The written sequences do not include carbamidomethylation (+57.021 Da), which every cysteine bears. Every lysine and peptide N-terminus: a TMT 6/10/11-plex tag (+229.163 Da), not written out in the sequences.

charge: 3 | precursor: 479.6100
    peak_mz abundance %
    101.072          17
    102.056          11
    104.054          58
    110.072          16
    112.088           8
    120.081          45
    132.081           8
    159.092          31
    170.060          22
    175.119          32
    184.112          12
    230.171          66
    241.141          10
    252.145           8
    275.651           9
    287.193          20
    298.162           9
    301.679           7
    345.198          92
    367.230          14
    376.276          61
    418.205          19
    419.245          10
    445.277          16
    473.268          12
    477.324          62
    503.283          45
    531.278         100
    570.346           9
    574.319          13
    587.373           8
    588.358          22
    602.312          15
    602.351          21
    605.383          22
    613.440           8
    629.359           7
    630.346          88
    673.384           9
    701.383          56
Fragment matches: 376.276 y1+ +K, 477.324 y2+ +T, 605.383 y3+ +Q, 345.198 b1+ +D, 531.278 b2+ +W, 630.346 b3+ +V, 701.383 b4+ +A, 587.373 y3-H2O+, 588.358 y3-NH3+, 503.283 a2+, 602.351 a3+, 673.384 a4+, 101.072 imm. Q, 104.054 imm. M, 159.092 imm. W, 230.171 cleaved tag
Leading candidate: DWVAMQTK (confidence 90%)
PTMs: only the fixed ones | Elemental formula: C59[13C]8H107N13[15N]2O17S | Error: +12.7 ppm | Share of listed intensity explained: 69% | Cleavages seen: 7 of 7 | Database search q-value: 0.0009 | From protein: Cytochrome c oxidase subunit 4 isoform 1, mitochondrial (Cox4i1, P19783) | Precursor neutral mass: 1435.808 Da | Stretches of unproven order: none

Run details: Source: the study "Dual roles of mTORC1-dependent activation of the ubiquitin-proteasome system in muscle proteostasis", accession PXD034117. Sample from Mus musculus. Recorded for this sample: material: skeletal muscle. Proteins were cut into peptides with trypsin. The measurements were made on Q Exactive HF.